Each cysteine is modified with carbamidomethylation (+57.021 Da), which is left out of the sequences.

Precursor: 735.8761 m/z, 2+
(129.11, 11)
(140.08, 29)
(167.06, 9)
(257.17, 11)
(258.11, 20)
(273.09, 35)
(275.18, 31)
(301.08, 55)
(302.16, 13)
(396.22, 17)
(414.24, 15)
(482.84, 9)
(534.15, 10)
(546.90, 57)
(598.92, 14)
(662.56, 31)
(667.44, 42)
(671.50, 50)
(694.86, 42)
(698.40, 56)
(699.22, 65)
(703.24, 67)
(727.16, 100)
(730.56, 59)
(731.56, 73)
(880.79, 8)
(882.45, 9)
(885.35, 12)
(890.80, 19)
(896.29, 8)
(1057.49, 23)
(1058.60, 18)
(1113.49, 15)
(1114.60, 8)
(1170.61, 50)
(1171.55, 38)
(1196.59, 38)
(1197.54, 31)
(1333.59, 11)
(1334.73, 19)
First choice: HYLGNRPVGSDQK
Estimated confidence: confident
Modifications: none; Molecular formula: C63H99N21O20; Precursor mass error: +0.1 ppm; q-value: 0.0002; Organism: Mus musculus; Observed mass: 1469.738 Da; Order not fixed by the main ion series: G4-R6, P7-V8, G9-D11, Q12-K13
Fragment annotation: 129.11 is y1-H2O, 257.17 is y2-H2O, 258.11 is y2-NH3, 273.09 is a2, 275.18 is y2, 301.08 is b2, 396.22 is b3-H2O, 414.24 is b3, 534.15 is y5, 598.92 is b11²⁺, 667.44 is y12²⁺, 727.16 is precursor-H2O²⁺, 730.56 is y7, 1057.49 is y10, 1058.60 is y10+i, 1170.61 is y11, 1171.55 is y11+i, 1196.59 is b11, 1197.54 is b11+i, 1333.59 is y12

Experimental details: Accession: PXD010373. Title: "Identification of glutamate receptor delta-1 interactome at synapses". The sample analysed here came from Mus musculus. Sample details: strain: Swiss; material: brain synaptic membrane fraction; time: postnatal day 15; extract: immunoprecipitation, on-bead tryptic digest. The sample was digested using trypsin. Instrument and fragmentation method: Orbitrap Fusion Lumos, HCD. Low-resolution MS/MS; allow 0.5 m/z on fragment masses.